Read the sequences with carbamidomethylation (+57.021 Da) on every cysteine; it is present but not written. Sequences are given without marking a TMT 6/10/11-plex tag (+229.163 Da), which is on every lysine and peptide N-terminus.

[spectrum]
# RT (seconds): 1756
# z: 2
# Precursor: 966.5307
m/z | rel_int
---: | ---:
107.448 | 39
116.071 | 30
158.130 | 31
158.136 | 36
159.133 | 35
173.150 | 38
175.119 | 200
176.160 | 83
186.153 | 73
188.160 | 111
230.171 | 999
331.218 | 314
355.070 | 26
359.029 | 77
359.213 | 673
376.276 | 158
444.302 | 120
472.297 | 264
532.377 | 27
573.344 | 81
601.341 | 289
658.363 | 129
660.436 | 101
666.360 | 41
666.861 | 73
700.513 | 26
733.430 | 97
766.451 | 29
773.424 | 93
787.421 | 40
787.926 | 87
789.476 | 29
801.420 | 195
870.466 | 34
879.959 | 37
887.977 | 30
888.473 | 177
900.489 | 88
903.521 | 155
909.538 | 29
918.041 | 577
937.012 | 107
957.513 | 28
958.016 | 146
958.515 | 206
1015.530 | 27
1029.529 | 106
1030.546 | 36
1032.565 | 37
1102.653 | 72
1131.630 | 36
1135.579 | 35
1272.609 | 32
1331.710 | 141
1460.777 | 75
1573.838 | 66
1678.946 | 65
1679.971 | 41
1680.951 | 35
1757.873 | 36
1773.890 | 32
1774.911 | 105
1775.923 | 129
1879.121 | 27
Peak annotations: y_1 +R (175.119) | y_2 +K (532.377) | y_3 +Q (660.436) | y_4 +E (789.476) | y_5 +N (903.521) | y_6 +E (1032.565) | y_7 +V (1131.630) | y_9 +GE(+14.02) (1331.710) | y_9 2+ (666.360) | y_11 +LE (1573.838) | y_11 2+ (787.421) | b_1 +E (359.213) | b_2 +L (472.297) | b_3 +E (601.341) | b_4 +G (658.363) | b_5 +E(+14.02) (801.420) | b_6 +V (900.489) | b_7 +E (1029.529) | b_9 +NE (1272.609) | y_6-NH3 (1015.530) | b_11-H2O 2+ (870.466) | a_1 (331.218) | a_2 (444.302) | a_3 (573.344) | a_5 (773.424) | prec-H2O 2+ (957.513) | prec-NH3 2+ (958.016) | tag ion (230.171) | prec-NH3 2+ isotope (958.515)
Likeliest peptide: ELEGE(+14.02)VENEQKR 90%
Elemental formula: C76[13C]8H140N20[15N]2O29 | Matched intensity: 64% | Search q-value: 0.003 | Precursor neutral mass: 1931.047 Da

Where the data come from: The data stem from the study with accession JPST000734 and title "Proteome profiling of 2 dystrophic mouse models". Species sampled: Mus musculus. Sample conditions: strain: C57BL/6 background; material: tibialis anterior muscle; health: mixed: healthy and Duchenne muscular dystrophy models; multiplexed genotypes: wild type, mdx, mdx52 (3 mice each); fraction: IEF fraction 48. Proteins were cut into peptides with trypsin. Fragment spectra were generated by HCD and measured on Q Exactive.